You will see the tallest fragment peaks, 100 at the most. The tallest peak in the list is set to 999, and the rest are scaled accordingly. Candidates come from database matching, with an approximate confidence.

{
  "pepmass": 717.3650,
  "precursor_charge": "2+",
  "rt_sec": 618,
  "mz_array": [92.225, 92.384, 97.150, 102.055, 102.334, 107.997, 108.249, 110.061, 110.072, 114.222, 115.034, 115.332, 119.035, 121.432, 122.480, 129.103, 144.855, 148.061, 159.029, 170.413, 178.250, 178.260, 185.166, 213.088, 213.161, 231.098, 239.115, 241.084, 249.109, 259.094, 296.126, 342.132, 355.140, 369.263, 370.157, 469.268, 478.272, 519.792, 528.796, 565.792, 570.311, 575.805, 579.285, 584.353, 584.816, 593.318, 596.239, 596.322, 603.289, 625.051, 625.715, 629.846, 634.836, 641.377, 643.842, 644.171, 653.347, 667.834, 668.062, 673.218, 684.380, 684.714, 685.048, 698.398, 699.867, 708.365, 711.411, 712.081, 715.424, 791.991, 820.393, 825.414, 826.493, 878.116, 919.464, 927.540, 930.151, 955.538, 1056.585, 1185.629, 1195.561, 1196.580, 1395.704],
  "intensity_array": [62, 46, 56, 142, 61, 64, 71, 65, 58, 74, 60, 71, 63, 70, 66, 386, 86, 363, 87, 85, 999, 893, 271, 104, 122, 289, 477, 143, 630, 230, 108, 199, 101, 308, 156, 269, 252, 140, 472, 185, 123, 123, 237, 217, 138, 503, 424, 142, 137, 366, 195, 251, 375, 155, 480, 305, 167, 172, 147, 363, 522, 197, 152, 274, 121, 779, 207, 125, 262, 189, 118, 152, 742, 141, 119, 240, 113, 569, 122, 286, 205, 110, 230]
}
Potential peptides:
- VIRSQGGKETETE | almost certain, 99%
Elemental formula: C58H100N18O24; Monoisotopic mass: 1432.7158 Da; Protein match: RRP12-like protein (RRP12, Q5JTH9); Position in protein: 134-146; Observed mass: 1432.715 Da
Explained peaks: 102.055 is imm E, 148.061 is y1, 185.166 is a2, 213.161 is b2, 231.098 is y2-H2O, 249.109 is y2, 369.263 is b3, 469.268 is b9-H2O²⁺, 478.272 is b9²⁺, 519.792 is b10-H2O²⁺, 528.796 is b10²⁺, 584.353 is b5, 593.318 is b11²⁺, 634.836 is b12-H2O²⁺, 641.377 is b6, 643.842 is b12²⁺, 667.834 is y12²⁺, 698.398 is b7, 708.365 is precursor-H2O²⁺, 826.493 is b8, 927.540 is a9, 955.538 is b9, 1056.585 is b10, 1185.629 is b11

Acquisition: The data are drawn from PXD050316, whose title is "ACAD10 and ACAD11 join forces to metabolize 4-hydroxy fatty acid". In terms of species, the sample is from Homo sapiens. Sample details: material: cell lysate affinity pull-down; extract: anti-HA pull-down. Protein digestion was performed with Glu-C. Tandem mass spectra were obtained on Orbitrap Fusion Lumos by means of HCD fragmentation.